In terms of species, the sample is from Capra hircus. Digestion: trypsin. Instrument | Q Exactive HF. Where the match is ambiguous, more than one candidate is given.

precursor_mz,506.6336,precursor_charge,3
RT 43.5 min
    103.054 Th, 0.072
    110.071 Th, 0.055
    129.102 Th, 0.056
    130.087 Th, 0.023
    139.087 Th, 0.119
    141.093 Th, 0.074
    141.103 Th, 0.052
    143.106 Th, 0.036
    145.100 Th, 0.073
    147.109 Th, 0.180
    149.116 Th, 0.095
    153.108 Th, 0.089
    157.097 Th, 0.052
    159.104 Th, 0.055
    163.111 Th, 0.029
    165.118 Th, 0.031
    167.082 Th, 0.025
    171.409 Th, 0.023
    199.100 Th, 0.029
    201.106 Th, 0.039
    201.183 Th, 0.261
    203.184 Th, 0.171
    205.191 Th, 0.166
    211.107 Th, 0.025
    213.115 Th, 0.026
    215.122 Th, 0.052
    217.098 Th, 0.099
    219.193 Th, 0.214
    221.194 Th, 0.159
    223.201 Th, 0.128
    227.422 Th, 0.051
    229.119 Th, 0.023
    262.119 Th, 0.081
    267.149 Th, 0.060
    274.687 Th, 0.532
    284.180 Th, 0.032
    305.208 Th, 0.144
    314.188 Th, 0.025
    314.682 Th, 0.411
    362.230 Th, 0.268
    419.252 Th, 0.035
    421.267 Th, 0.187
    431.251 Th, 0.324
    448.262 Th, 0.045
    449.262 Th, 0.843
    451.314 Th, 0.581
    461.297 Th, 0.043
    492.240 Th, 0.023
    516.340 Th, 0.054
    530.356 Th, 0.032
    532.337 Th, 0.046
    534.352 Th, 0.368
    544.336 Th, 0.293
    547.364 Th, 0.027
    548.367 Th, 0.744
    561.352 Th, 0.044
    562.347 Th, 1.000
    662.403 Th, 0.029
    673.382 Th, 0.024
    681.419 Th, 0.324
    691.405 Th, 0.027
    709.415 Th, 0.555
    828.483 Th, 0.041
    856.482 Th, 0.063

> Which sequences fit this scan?
[+304.2054]-GSLFFNPK[+304.2054]
Confidence in the match: 99%

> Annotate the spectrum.
ion	m/z
y1	451.314
y2	548.367
y2++	274.687
y3	662.403
b1	362.230
b2	449.262
b3	562.347
b4	709.415
b5	856.482
y2-H2O	530.356
b2-H2O	431.251
b3-H2O	544.336
b4-H2O	691.405
a2	421.267
a3	534.352
a4	681.419
a5	828.483
internal FN	262.119
tag ion	305.208

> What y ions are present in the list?
y1, y2 and y3.

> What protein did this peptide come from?
Clusterin (LOC102183600, A0A452FCE0), residues 204 to 211; the same sequence is also encoded elsewhere (other genes: 3).

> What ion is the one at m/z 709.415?
The identity of the m/z 709.415 peak is b4: the first 4 residues (GSLF), charge 1+.

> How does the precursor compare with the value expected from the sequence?
Taking 506.6361 as the calculated m/z, the error equals -4.8 ppm.